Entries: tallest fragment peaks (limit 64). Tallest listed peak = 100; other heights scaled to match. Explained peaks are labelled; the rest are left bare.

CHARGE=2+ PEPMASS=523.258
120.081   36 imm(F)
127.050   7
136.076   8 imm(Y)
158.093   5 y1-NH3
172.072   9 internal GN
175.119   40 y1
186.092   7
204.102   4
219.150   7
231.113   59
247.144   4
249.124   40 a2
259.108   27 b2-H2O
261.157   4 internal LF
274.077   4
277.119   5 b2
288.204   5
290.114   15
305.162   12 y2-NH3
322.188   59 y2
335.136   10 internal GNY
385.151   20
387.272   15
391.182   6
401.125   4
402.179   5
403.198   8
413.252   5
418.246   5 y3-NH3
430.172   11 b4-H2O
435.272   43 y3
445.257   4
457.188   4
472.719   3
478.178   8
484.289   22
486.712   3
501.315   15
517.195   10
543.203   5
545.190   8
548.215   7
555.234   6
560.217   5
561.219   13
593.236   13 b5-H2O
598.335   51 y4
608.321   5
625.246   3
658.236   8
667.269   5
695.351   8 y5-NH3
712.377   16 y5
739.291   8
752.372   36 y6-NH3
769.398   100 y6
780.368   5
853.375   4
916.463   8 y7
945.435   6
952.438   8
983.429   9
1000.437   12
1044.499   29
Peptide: EFGNYLFR 0.99
Modified residues: none | Molecular formula: C50H68N12O13 | Theoretical neutral mass: 1044.5029 Da | Share of listed intensity explained: 59% | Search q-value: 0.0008 | Observed mass: 1044.501 Da | Order taken from the database: none

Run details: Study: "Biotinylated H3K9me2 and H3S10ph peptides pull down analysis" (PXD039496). The origin of the sample is Mus musculus. Sample details: strain: EGFP-SSC cell line; material: spermatogonial stem cell lysate; treatment: H3K9me2 peptide bait; time: 48 h differentiation co-culture; extract: biotin-streptavidin peptide pull-down, on-bead digest. The enzyme used for digestion was trypsin. The experiment used Orbitrap Fusion Lumos as its mass spectrometer. Fragments with a clear isotope pattern were recalculated as singly charged ions.